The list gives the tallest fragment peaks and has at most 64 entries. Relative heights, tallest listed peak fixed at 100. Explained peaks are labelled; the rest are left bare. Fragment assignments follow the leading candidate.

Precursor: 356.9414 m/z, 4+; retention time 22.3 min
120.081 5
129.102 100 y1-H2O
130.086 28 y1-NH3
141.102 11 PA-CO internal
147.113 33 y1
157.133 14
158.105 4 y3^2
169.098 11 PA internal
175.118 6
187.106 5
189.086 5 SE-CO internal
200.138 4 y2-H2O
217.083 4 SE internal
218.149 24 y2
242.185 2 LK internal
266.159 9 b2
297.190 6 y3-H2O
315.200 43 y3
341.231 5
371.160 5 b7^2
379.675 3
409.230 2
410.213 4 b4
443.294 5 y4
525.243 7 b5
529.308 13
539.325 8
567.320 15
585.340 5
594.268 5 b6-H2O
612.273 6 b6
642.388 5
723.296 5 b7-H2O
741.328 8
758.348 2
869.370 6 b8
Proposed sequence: HKGSDSEQLKPAK (99%)
Mods: none
Molecular formula: C60H101N19O21
Precursor mass error: -3.8 ppm
Explained intensity: 77%
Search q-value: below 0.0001
Protein's organism: Rattus norvegicus
Precursor neutral mass: 1423.736 Da

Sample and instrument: The specimen is from Rattus norvegicus. The protease used was trypsin. Tandem mass spectra were obtained on Q Exactive.